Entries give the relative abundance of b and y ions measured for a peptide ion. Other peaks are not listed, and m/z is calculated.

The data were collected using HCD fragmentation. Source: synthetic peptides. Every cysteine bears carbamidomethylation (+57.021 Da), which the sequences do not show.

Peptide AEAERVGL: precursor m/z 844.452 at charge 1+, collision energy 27
* 401.167|10 = b4
* 444.293|32 = y4
* 557.268|34 = b5
* 644.373|100 = y6
* 656.336|11 = b6

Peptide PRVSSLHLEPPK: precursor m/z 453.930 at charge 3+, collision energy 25
* 147.113|9 = y1
* 171.113|2 = y3^2
* 244.166|11 = y2
* 254.161|1 = b2
* 264.150|1 = b5^2
* 320.692|1 = b6^2
* 341.218|53 = y3
* 360.706|24 = y6^2
* 389.222|59 = b7^2
* 417.248|3 = y7^2
* 440.262|1 = b4
* 445.764|22 = b8^2
* 470.261|8 = y4
* 504.280|1 = y9^2
* 510.285|100 = b9^2
* 527.294|8 = b5
* 553.814|1 = y10^2
* 558.812|79 = b10^2
* 583.345|20 = y5
* 607.338|5 = b11^2
* 640.378|37 = b6
* 720.404|5 = y6
* 777.437|6 = b7
* 890.521|1 = b8
* 1019.563|7 = b9

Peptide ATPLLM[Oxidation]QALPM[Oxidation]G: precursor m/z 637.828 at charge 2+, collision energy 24
* 173.092|3 = b2
* 223.075|5 = y2
* 320.127|100 = y3
* 383.229|2 = b4
* 433.212|8 = y4
* 496.313|3 = b5
* 632.307|5 = y6
* 643.348|5 = b6
* 771.407|2 = b7
* 779.343|4 = y7
* 842.444|7 = b8
* 892.427|1 = y8
* 955.528|22 = b9
* 1102.563|3 = y10

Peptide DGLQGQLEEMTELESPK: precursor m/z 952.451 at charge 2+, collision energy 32
* 147.113|18 = y1
* 173.056|15 = b2
* 244.166|67 = y2
* 286.140|86 = b3
* 331.198|79 = y3
* 414.198|28 = b4
* 460.240|31 = y4
* 471.220|23 = b5
* 573.324|43 = y5
* 599.278|16 = b6
* 653.316|3 = y11^2
* 702.367|29 = y6
* 712.362|15 = b7
* 803.415|44 = y7
* 809.885|3 = y14^2
* 841.405|6 = b8
* 934.455|59 = y8
* 970.448|4 = b9
* 1063.498|71 = y9
* 1192.540|100 = y10
* 1305.624|93 = y11
* 1433.683|20 = y12
* 1490.704|99 = y13
* 1618.763|10 = y14

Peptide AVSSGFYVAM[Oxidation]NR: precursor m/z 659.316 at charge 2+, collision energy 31
* 171.113|61 = b2
* 175.119|9 = y1
* 258.145|16 = b3
* 289.162|10 = y2
* 385.187|6 = y6^2
* 402.198|4 = b5
* 436.197|15 = y3
* 458.721|2 = y7^2
* 487.232|3 = y8^2
* 507.234|79 = y4
* 530.748|1 = y9^2
* 549.267|5 = b6
* 606.303|68 = y5
* 712.330|5 = b7
* 769.366|100 = y6
* 882.436|2 = b9
* 916.435|30 = y7
* 973.456|45 = y8
* 1060.488|28 = y9
* 1147.520|65 = y10

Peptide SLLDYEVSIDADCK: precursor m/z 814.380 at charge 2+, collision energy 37
* 147.113|10 = y1
* 201.123|92 = b2
* 307.143|100 = y2
* 314.207|8 = b3
* 422.170|27 = y3
* 429.234|10 = b4
* 493.208|41 = y4
* 592.298|3 = b5
* 608.234|45 = y5
* 721.319|16 = y6
* 808.351|42 = y7
* 907.419|23 = y8
* 1036.462|10 = y9
* 1199.525|8 = y10
* 1314.552|7 = y11
* 1427.636|2 = y12

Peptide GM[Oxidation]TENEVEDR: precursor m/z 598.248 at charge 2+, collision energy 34
* 175.119|36 = y1
* 205.064|44 = b2
* 290.146|32 = y2
* 306.112|13 = b3
* 381.175|1 = y6^2
* 419.188|37 = y3
* 435.154|2 = b4
* 496.220|1 = y8^2
* 518.257|46 = y4
* 569.738|1 = y9^2
* 647.299|28 = y5
* 678.240|2 = b6
* 761.342|76 = y6
* 890.385|43 = y7
* 991.433|100 = y8

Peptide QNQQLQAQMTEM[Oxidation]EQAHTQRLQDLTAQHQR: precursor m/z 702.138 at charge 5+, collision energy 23
* 175.119|5 = y1
* 243.109|10 = b2
* 370.694|45 = y6^2
* 427.236|4 = y7^2
* 440.236|4 = y3
* 499.226|48 = b4
* 612.310|35 = b5
* 639.332|9 = y5
* 644.337|6 = y16^3
* 736.363|20 = y18^3
* 740.369|41 = b6
* 740.380|41 = y6
* 779.377|33 = y19^3
* 811.406|15 = b7
* 813.059|98 = y20^3
* 856.740|100 = y21^3
* 866.453|7 = y14^2
* 899.426|56 = y22^3
* 923.101|58 = b23^3
* 923.105|58 = y23^3
* 939.464|19 = b8

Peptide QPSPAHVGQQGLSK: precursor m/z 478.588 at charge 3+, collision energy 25
* 147.113|17 = y1
* 226.119|5 = b2
* 234.145|11 = y2
* 404.250|21 = y4
* 408.732|13 = y8^2
* 477.262|18 = y9^2
* 512.780|20 = y10^2
* 532.309|14 = y5
* 561.307|100 = y11^2
* 604.823|94 = y12^2
* 644.326|5 = b13^2
* 717.389|33 = y7
* 816.457|15 = y8

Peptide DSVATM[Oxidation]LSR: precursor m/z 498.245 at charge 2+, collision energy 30
* 175.119|10 = y1
* 203.066|25 = b2
* 261.639|1 = y4^2
* 262.151|9 = y2
* 302.135|15 = b3
* 312.163|8 = y5^2
* 347.681|3 = y6^2
* 373.172|4 = b4
* 375.235|11 = y3
* 397.215|4 = y7^2
* 522.270|14 = y4
* 623.318|53 = y5
* 694.355|100 = y6
* 793.424|14 = y7

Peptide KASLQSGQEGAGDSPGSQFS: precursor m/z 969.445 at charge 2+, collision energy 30
* 106.050|3 = y1
* 200.139|3 = b2
* 253.118|13 = y2
* 287.171|4 = b3
* 381.177|8 = y3
* 400.255|7 = b4
* 468.209|2 = y4
* 493.749|1 = b10^2
* 528.314|13 = b5
* 557.778|1 = b12^2
* 615.346|7 = b6
* 622.283|100 = y6
* 658.807|7 = b14^2
* 672.367|5 = b7
* 707.334|3 = b15^2
* 709.315|17 = y7
* 735.845|3 = b16^2
* 779.361|4 = b17^2
* 800.426|15 = b8
* 843.390|5 = b18^2
* 881.364|3 = y9
* 916.924|8 = b19^2
* 929.469|20 = b9
* 952.401|3 = y10
* 986.490|9 = b10
* 1009.422|4 = y11
* 1057.527|25 = b11
* 1114.549|5 = b12
* 1138.465|2 = y12
* 1229.576|20 = b13
* 1316.608|37 = b14
* 1470.682|2 = b16
* 1557.714|2 = b17

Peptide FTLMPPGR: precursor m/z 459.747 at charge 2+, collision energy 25
* 175.119|2 = y1
* 213.627|11 = y4^2
* 249.123|18 = b2
* 279.147|2 = y5^2
* 329.193|3 = y3
* 335.689|1 = y6^2
* 362.207|14 = b3
* 426.246|100 = y4
* 493.248|3 = b4
* 557.286|34 = y5
* 670.370|46 = y6
* 771.418|8 = y7

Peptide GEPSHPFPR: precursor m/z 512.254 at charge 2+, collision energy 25
* 175.119|1 = y1
* 187.071|6 = b2
* 272.172|2 = y2
* 284.124|1 = b3
* 327.180|7 = y5^2
* 370.696|1 = y6^2
* 371.156|1 = b4
* 419.222|100 = y7^2
* 483.743|1 = y8^2
* 508.215|9 = b5
* 516.293|27 = y4
* 605.268|1 = b6
* 653.352|3 = y5
* 740.384|3 = y6
* 752.336|1 = b7
* 837.437|13 = y7
* 849.389|1 = b8